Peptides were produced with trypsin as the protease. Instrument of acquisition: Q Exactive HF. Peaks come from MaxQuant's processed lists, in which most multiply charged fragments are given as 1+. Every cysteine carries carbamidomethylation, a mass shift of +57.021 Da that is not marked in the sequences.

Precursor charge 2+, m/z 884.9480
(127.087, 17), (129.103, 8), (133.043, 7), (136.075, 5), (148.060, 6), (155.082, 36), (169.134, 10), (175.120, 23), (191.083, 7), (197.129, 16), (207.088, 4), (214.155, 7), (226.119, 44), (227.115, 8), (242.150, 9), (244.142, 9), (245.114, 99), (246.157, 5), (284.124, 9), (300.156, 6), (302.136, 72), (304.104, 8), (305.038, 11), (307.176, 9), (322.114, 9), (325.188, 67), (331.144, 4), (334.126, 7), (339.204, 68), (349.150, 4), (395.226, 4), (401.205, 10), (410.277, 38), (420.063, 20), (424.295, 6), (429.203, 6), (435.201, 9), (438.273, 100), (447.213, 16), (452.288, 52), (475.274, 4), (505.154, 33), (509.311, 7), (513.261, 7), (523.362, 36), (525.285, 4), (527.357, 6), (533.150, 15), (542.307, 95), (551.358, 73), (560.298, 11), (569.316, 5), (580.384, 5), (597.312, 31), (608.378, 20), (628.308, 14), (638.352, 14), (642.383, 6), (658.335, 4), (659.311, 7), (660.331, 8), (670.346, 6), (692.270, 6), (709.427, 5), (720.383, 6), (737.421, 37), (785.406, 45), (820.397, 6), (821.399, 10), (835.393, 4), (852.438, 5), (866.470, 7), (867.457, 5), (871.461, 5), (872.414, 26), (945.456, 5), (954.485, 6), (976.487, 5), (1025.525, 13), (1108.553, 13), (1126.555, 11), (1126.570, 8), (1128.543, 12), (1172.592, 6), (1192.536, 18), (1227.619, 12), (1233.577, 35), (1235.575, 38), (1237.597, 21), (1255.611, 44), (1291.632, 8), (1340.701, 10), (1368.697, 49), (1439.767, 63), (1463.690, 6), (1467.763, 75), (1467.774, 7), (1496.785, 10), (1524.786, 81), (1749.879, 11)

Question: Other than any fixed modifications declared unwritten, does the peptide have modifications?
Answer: The answer is no.

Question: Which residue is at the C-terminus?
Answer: Residue: glutamate (E).

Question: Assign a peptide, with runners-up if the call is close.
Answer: SRPGAQPPYATELVGPE
Certainty: 99%

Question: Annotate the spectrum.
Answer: [(148.06, "y1"), (245.11, "y2"), (302.14, "y3"), (401.21, "y4"), (1172.59, "y11"), (244.14, "b2"), (597.31, "b6"), (954.49, "b9"), (1025.53, "b10"), (513.26, "b10^2"), (1126.57, "b11"), (1255.61, "b12"), (628.31, "b12^2"), (1368.70, "b13"), (1467.76, "b14"), (1524.79, "b15"), (284.12, "y3-H2O"), (227.12, "b2-NH3"), (1108.55, "b11-H2O"), (1237.60, "b12-H2O"), (569.32, "a6"), (1227.62, "a12"), (1340.70, "a13"), (1439.77, "a14"), (1496.79, "a15"), (226.12, "internal PGA"), (136.08, "imm Y")]